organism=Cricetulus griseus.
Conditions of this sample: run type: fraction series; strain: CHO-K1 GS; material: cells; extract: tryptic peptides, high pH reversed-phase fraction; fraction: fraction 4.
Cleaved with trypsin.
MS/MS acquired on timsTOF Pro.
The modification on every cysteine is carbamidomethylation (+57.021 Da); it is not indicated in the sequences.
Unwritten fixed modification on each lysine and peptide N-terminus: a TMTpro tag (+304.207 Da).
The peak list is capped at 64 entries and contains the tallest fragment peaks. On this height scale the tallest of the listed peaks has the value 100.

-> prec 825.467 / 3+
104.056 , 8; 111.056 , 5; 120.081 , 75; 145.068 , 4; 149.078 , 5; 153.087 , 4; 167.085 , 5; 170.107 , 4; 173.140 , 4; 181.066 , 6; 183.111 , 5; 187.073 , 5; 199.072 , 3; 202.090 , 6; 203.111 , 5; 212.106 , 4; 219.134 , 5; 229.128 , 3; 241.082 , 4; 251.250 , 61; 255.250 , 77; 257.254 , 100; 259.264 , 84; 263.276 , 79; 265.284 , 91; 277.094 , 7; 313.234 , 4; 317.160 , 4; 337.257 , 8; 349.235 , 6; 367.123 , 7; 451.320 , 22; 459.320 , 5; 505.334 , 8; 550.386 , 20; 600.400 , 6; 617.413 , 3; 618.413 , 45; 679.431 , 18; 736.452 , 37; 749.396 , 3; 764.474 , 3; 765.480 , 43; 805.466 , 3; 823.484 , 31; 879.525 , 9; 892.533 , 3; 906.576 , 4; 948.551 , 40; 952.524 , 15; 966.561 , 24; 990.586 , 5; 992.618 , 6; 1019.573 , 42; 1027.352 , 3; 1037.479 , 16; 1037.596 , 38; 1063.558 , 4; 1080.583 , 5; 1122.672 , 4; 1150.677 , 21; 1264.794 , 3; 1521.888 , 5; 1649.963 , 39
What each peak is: 120.081 [imm. F], 618.413 [b3], 765.480 [b4], 1019.573 [b7-H2O], 948.551 [b6-H2O], 1037.596 [b7], 736.452 [y4], 823.484 [y5], 966.561 [b6], 451.320 [y1], 1150.677 [b8], 550.386 [y2], 679.431 [y3], 952.524 [y6], 879.525 [b5], 505.334 [b2], 600.400 [b3-H2O], 1080.583 [y7], 187.073 [int. GE], 1063.558 [y7-NH3], 805.466 [y5-H2O]
Candidates, best first:
1. LSLFNSAILMQESGEVK: confident, 99%
Mods: only the fixed ones
Elemental formula: C98[13C]14H186N22[15N]4O33S
Share of listed intensity explained: 42%
Bond coverage: 14 of 16
Measured neutral mass: 2473.379 Da
Order not fixed by the main ion series: L1-S2, L9-M10